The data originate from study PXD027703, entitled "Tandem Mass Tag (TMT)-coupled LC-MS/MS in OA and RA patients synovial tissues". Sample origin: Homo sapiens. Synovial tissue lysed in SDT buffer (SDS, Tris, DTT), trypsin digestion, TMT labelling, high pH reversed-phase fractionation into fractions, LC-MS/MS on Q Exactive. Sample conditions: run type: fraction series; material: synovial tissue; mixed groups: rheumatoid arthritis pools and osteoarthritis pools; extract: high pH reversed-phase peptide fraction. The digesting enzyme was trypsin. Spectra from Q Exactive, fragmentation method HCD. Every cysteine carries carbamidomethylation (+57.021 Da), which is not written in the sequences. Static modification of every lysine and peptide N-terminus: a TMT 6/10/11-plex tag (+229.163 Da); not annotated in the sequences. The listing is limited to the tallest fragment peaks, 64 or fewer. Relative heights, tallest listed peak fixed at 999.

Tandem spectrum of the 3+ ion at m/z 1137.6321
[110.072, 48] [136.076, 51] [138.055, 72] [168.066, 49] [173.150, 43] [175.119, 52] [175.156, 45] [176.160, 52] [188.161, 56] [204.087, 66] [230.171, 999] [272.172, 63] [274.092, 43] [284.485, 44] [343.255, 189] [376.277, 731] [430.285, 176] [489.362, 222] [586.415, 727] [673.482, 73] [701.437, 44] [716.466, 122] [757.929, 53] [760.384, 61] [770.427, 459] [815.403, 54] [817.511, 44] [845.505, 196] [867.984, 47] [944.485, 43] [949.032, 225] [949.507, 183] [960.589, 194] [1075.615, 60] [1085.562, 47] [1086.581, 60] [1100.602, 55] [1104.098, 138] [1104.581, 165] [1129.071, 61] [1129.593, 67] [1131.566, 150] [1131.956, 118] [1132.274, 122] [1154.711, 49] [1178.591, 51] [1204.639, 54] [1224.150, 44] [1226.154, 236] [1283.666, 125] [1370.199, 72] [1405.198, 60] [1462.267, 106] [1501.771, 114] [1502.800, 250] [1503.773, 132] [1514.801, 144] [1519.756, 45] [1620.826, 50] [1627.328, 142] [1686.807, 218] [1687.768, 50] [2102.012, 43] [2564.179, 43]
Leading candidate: EKEPIVGSTDYGKDEDSAEALLK
Confidence in the match: 0.99
Calculated monoisotopic mass: 3409.8640 Da
Error: +3.1 ppm
From protein: Spectrin alpha chain, non-erythrocytic 1 (SPTAN1, Q13813)
Position in protein: 908-930
Organism: Homo sapiens
Neutral mass: 3409.874 Da
Residues the ladder does not order: E1-K2, P4-V6, G7-D10, Y11-G12, K13-D14, S17-E19
Annotated peaks: 136.076 imm(Y), 230.171 whole tag, 376.277 y1, 489.362 y2, 673.482 y4, 716.466 b2, 757.929 b10 2+, 817.511 a3, 845.505 b3, 867.984 b12 2+, 949.032 y13 2+, 960.589 y7, 1075.615 y8, 1104.098 b14 2+, 1129.071 y17 2+, 1131.956 prec-NH3 3+, 1154.711 b6, 1204.639 y9, 1226.154 b16 2+, 1283.666 y20 2+, 1405.198 b20 2+